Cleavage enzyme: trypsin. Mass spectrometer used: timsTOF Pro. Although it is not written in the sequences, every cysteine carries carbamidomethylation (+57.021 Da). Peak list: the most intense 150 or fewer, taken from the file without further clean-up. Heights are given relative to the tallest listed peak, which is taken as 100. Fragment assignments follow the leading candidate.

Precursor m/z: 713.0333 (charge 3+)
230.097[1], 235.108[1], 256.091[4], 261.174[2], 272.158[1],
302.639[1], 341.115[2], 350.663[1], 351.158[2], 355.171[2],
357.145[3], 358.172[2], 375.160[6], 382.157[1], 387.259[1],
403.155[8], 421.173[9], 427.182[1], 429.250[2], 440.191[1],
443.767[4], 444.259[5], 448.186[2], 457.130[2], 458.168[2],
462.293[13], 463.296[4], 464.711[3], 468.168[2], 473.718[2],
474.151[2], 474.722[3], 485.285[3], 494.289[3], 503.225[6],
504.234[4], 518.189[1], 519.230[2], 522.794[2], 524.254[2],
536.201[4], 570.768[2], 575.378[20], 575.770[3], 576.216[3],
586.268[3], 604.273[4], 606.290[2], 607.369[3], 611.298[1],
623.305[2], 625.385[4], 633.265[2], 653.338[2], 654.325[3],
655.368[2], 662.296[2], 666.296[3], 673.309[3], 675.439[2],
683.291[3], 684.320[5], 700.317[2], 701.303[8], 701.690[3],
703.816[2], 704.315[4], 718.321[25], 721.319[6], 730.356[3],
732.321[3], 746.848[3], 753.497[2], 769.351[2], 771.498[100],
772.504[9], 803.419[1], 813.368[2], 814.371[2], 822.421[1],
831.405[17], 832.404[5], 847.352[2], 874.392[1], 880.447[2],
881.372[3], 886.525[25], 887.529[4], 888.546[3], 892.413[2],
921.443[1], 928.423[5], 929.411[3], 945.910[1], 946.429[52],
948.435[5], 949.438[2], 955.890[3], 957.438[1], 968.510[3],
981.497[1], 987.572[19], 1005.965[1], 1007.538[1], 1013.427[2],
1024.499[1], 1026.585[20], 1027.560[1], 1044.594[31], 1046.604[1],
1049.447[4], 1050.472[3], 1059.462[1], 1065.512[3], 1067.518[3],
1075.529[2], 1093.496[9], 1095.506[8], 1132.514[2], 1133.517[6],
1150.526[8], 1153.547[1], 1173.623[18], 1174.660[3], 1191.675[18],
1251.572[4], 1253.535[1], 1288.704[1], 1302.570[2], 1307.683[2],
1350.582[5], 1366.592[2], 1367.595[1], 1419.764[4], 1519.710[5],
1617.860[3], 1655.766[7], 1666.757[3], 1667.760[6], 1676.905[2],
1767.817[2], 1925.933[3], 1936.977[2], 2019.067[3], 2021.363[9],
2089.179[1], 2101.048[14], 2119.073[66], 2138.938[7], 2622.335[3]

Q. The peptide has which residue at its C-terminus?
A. Lysine, K.

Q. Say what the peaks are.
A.
- 462.29: y4+
- 575.38: y5+ +I
- 771.50: y7+ +PV
- 886.53: y8+ +D
- 443.77: y8++
- 987.57: y9+ +T
- 494.29: y9++
- 1044.59: y10+ +G
- 522.79: y10++
- 1191.68: y11+ +F
- 1419.76: y13+ +LD
- 503.23: b4+
- 604.27: b5+ +T
- 302.64: b5++
- 718.32: b6+ +N
- 831.41: b7+ +L
- 946.43: b8+ +D
- 473.72: b8++
- 1093.50: b9+ +F
- 1150.53: b10+ +G
- 575.77: b10++
- 1251.57: b11+ +T
- 1366.59: b12+ +D
- 732.32: b13++ +P
- 753.50: y7-H2O+
- 485.29: y9-H2O++
- 1026.59: y10-H2O+
- 1027.56: y10-NH3+
- 1617.86: y15-NH3+
- 586.27: b5-H2O+
- 700.32: b6-H2O+
- 701.30: b6-NH3+
- 350.66: b6-H2O++
- 928.42: b8-H2O+
- 929.41: b8-NH3+
- 464.71: b8-H2O++
- 1132.51: b10-H2O+
- 421.17: DFGT internal
- 463.30: y4+ isotope
- 772.50: y7+ isotope
- 832.40: b7+ isotope
- 887.53: y8+ isotope
- 1367.60: b12+ isotope

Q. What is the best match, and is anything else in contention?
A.
1) KDMQTNLDFGTDPVITTLK [confident]

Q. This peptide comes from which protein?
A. TonB-dependent receptor (SAMN05444388_10613, A0A1M5PR17), residues 513 to 531.

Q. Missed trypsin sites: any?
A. 1 in total, after K1.

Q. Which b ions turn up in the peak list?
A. b4, b5, b6, b7, b8, b9, b10, b11, b12 and b13.

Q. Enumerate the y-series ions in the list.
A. y4, y5, y7, y8, y9, y10, y11 and y13.